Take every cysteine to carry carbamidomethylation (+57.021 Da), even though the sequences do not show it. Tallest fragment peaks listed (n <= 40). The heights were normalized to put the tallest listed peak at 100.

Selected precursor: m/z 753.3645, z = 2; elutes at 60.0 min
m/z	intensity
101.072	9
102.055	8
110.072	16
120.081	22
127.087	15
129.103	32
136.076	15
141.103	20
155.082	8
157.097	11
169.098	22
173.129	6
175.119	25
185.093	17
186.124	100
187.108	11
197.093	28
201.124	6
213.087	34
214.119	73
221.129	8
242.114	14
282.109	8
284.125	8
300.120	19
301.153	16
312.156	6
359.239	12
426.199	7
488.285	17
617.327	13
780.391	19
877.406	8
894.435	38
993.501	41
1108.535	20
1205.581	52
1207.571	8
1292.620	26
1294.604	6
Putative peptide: NVSPDVNYEELAR - 0.99
Modified residues: none
Chemical formula: C64H100N18O24
Theoretical neutral mass: 1504.7158 Da
Precursor mass error: -0.9 ppm
From protein: 26S proteasome regulatory subunit 6A (PSMC3, P17980)
Protein positions: 374-386
Organism: Homo sapiens
Precursor neutral mass: 1504.714 Da
Order not fixed by the main ion series: N1-V2, L11-A12
Assignments:
y1	175.119
y3	359.239
y4	488.285
y5	617.327
y6	780.391
y7	894.435
y8	993.501
y9	1108.535
y10	1205.581
y11	1292.620
b2	214.119
b3	301.153
y7-NH3	877.406
b2-NH3	197.093
b3-NH3	284.125
a2	186.124
internal-SP-CO	157.097
internal-VS-H2O	169.098
internal-SP	185.093
internal-VS	187.108
internal-PD	213.087
internal-SPD-H2O	282.109
internal-SPD	300.120
internal-PDV	312.156
internal-PDVN	426.199
imm E	102.055
imm Y	136.076

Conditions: Material from Homo sapiens was analysed. Experimental condition: material: primary macrophages; treatment: uninfected; time: 6 h; extract: phosphopeptide enrichment (iron affinity); method: Q Exactive positive DDA top10 HCD, 110 min gradient. MS/MS fragmentation: HCD.